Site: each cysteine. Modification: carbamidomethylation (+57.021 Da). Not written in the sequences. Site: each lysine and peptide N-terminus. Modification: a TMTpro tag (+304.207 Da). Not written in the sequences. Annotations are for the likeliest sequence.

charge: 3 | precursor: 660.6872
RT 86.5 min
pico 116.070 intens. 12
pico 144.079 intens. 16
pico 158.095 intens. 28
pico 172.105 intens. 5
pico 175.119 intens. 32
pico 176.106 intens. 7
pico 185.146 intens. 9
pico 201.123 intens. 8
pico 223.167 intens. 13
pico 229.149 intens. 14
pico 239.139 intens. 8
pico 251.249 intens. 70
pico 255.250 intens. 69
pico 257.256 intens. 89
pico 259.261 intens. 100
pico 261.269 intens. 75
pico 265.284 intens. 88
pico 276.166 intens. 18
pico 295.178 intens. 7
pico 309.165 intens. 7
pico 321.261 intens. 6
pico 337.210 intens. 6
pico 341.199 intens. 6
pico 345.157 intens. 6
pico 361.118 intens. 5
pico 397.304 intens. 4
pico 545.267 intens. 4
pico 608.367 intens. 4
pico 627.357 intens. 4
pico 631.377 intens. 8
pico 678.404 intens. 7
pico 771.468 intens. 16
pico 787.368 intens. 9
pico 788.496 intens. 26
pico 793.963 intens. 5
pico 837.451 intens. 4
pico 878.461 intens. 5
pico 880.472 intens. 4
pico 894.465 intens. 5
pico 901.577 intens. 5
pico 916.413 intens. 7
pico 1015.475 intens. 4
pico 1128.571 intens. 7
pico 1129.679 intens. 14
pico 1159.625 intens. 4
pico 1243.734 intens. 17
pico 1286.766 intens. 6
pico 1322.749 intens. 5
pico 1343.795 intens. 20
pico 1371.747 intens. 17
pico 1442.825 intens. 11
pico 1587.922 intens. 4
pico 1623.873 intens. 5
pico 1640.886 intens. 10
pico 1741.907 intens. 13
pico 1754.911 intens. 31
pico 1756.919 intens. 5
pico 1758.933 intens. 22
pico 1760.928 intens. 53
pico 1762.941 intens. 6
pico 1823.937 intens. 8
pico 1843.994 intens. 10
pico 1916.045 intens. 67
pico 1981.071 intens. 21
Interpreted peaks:
* 175.119 = y1
* 276.166 = y2
* 788.496 = b4
* 901.577 = b5
* 1129.679 = b7
* 1243.734 = b8
* 1442.825 = b10
* 158.095 = y1-NH3
* 545.267 = y5-CH4SO
* 787.368 = y7-CH4SO
* 916.413 = y8-CH4SO
* 1015.475 = y9-CH4SO
* 771.468 = b4-NH3
* 1640.886 = b12-CH4SO
* 894.465 = b13-H2O²⁺
Top candidate: IRVDIVENQAM[Oxidation]DTR
Probability: 0.90
Chemical formula: C76[13C]7H143N23[15N]2O28S | Mass error: -1.7 ppm | Intensity explained: 18% | Cleavages seen: 7 of 13 | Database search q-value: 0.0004 | Measured neutral mass: 1979.040 Da

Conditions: The sample originates from Cricetulus griseus. Sample details: run type: fraction series; strain: CHO-K1 GS; material: cells; extract: tryptic peptides, high pH reversed-phase fraction; fraction: fraction 3. Cleavage enzyme: trypsin. Recorded on timsTOF Pro.